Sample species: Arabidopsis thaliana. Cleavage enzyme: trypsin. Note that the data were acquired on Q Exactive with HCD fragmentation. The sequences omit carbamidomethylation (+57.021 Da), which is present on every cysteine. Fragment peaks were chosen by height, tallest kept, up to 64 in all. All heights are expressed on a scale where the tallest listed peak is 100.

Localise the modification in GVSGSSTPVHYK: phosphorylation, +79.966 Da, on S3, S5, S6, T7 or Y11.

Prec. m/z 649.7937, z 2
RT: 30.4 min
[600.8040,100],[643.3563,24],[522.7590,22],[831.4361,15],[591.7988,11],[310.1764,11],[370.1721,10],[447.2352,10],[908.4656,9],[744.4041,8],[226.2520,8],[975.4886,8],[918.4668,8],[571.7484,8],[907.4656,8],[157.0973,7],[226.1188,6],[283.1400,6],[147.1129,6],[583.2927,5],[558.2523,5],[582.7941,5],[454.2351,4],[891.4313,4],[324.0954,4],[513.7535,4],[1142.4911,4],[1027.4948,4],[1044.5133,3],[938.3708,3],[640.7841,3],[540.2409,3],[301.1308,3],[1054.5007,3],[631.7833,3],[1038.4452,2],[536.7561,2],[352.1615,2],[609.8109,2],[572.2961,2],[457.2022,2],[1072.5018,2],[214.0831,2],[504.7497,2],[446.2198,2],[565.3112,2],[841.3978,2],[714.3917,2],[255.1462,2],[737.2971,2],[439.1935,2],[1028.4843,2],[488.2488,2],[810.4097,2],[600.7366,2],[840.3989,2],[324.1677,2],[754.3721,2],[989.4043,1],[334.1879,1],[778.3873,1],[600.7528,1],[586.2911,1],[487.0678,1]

What is seen for b3 at 324.0954, y8 at 918.4668 and y9 at 975.4886 fits S3 and does not fit S5. The site that agrees with y7 at 831.4361, y8 at 918.4668 and y9 at 975.4886 is S3 and not S6. S3 accounts for y6 at 744.4041, y7 at 831.4361 and y9 at 975.4886, which T7 cannot do. Site = S3; peptide = GVS(+79.97)GSSTPVHYK.

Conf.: almost certain
Assignments:
147.1129 → y1
157.0973 → b2
226.1188 → b3-H3PO4
283.1400 → b4-H3PO4
301.1308 → internal HY
310.1764 → y2
324.0954 → b3
334.1879 → internal PVH
370.1721 → b5-H3PO4
446.2198 → b10-H3PO4(2+)
447.2352 → y3
457.2022 → b6-H3PO4
488.2488 → y9(2+)
522.7590 → y10-H3PO4(2+)
558.2523 → b7-H3PO4
571.7484 → y10(2+)
572.2961 → y11-H3PO4(2+)
600.8040 → prec-H3PO4(2+)
640.7841 → prec-H2O(2+)
643.3563 → y5
744.4041 → y6
754.3721 → b9-H3PO4
831.4361 → y7
891.4313 → b10-H3PO4
918.4668 → y8
975.4886 → y9
989.4043 → b10
1044.5133 → y10-H3PO4
1054.5007 → b11-H3PO4
1142.4911 → y10